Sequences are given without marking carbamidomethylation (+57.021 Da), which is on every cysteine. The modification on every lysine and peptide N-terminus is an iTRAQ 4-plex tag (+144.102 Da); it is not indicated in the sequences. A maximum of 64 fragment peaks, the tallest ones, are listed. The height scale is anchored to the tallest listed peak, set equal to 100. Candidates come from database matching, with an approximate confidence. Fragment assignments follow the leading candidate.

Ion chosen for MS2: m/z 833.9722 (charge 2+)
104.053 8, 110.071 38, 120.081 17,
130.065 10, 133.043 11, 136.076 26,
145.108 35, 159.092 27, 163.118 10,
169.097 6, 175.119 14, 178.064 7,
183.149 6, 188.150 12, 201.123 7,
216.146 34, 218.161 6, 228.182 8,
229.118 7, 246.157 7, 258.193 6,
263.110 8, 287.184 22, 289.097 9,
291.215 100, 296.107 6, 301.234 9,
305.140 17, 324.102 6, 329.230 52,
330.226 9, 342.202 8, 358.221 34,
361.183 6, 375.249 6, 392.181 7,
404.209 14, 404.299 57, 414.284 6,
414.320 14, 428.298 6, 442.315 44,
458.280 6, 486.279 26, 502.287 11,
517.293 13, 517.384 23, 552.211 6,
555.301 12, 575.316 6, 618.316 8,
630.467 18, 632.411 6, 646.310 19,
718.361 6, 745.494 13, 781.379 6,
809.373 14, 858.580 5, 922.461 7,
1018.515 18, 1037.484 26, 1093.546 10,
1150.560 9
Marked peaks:
* 133.04 = imm(C(cam))
* 136.08 = imm(Y)
* 145.11 = intact tag
* 188.15 = a1
* 201.12 = ID-CO internal
* 216.15 = b1
* 229.12 = ID internal
* 287.18 = b2
* 289.10 = QC internal
* 291.22 = y1
* 296.11 = CY-CO internal
* 324.10 = CY internal
* 330.23 = a3
* 342.20 = IDL internal
* 358.22 = b3
* 392.18 = YID internal
* 404.30 = y2
* 486.28 = b4
* 517.38 = y3
* 552.21 = CYID internal
* 618.32 = a5
* 630.47 = y4
* 646.31 = b5
* 745.49 = y5
* 781.38 = a6
* 809.37 = b6
* 858.58 = y6
* 922.46 = b7
* 1037.48 = b8
* 1150.56 = b9
Shortlist:
1) AAAQCYIDLIIK	99%
PTMs: only the fixed ones; Formula: C70[13C]6H127N17[15N]2O20S; Error: -4.1 ppm; Matched intensity: 57%; Cleavages seen: 11 of 11; Source protein: Coatomer subunit beta (Copb1, Q9JIF7); Protein's organism: Mus musculus; Measured neutral mass: 1665.930 Da; Residues the ladder does not order: none

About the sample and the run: Sample source (organism): Mus musculus. Recorded for this sample: material: sperm; itraq mix: Cmtm4 knockout and wild type. Proteolysis: trypsin. MS instrument: Q Exactive.